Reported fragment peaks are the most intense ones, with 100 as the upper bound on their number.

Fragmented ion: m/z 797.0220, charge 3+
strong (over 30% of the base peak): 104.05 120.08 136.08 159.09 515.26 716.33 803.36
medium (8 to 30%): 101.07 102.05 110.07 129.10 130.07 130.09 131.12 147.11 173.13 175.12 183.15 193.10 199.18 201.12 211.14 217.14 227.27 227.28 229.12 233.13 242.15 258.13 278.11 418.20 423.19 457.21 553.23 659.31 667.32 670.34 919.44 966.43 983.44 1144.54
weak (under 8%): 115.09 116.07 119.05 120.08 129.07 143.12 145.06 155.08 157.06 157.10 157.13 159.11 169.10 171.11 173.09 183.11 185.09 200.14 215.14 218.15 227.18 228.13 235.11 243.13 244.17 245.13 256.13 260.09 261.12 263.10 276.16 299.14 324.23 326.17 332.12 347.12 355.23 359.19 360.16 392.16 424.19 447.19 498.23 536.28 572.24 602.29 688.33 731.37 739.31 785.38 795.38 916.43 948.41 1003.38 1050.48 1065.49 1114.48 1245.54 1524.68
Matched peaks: 147.11 = y1+ +K; 276.16 = y2+ +E; 423.19 = y3+ +M(+15.99); 536.28 = y4+ +L; 667.32 = y5+ +M; 795.38 = y6+ +Q; 983.44 = y8+ +GM; 1114.48 = y9+ +M; 242.15 = b2+ +LQ; 355.23 = b3+ +L; 688.33 = b6+ +SMD; 916.43 = b8+ +PM; 1144.54 = b10+ +LD; 129.10 = y1-H2O+; 130.09 = y1-NH3+; 359.19 = y3-CH4SO+; 731.37 = y6-CH4SO+; 919.44 = y8-CH4SO+; 1050.48 = y9-CH4SO+; 101.07 = Imm-Q; 102.05 = Imm-E; 104.05 = Imm-M
Sequence: LQLSMDPMLDMMGMQMLM(+15.99)EK 99%
Mods: oxidation on M18; Formula: C98H169N23O31S7; Backbone bonds with an ion: 13 of 19; Order not shown by the fragments: L1-Q2, S4-D6, P7-M8, L9-D10, G13-M14

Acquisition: Digestion protease: trypsin. Precursors were fragmented using HCD.